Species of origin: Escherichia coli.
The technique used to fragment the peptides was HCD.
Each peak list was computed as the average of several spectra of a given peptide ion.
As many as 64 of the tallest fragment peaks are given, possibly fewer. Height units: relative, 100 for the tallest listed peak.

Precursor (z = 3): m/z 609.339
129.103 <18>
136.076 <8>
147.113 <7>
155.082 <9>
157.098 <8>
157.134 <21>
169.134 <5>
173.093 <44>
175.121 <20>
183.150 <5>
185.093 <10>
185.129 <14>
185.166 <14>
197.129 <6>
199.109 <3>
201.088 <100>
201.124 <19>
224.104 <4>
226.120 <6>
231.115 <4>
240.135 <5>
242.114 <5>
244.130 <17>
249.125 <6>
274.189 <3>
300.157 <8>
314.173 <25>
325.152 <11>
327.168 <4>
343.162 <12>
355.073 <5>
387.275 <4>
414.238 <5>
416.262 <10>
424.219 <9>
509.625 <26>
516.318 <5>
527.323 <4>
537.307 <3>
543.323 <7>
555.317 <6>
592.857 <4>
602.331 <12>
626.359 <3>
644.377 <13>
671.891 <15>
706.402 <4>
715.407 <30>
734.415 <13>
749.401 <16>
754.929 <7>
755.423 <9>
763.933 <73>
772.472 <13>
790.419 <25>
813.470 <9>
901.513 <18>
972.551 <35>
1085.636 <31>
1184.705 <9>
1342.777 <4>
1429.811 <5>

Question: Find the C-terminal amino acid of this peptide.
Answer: Arginine, R.

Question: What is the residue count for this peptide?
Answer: Number of residues: 17.

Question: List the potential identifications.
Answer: AEVPSGTVLAEKQELVR
Match probability: 0.99

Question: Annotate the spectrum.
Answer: 175.121 y1 | 274.189 y2 | 387.275 y3 | 516.318 y4 | 644.377 y5 | 772.472 y6 | 901.513 y7 | 972.551 y8 | 1085.636 y9 | 543.323 y9²⁺ | 1184.705 y10 | 592.857 y10²⁺ | 1342.777 y12 | 671.891 y12²⁺ | 1429.811 y13 | 715.407 y13²⁺ | 763.933 y14²⁺ | 509.625 y14³⁺ | 813.470 y15²⁺ | 201.088 b2 | 300.157 b3 | 706.402 y13-H2O²⁺ | 754.929 y14-H2O²⁺ | 173.093 a2 | 157.098 int(PS-CO) | 157.134 int(LA-CO) | 169.134 int(VP-CO) | 185.093 int(PS) | 185.129 int(LA) | 197.129 int(VP) | 201.124 int(TV) | 224.104 int(PSG-H2O) | 242.114 int(PSG) | 314.173 int(LAE) | 343.162 int(PSGT) | 555.317 int(PSGTVL) | 755.423 y14-H2O²⁺ 13C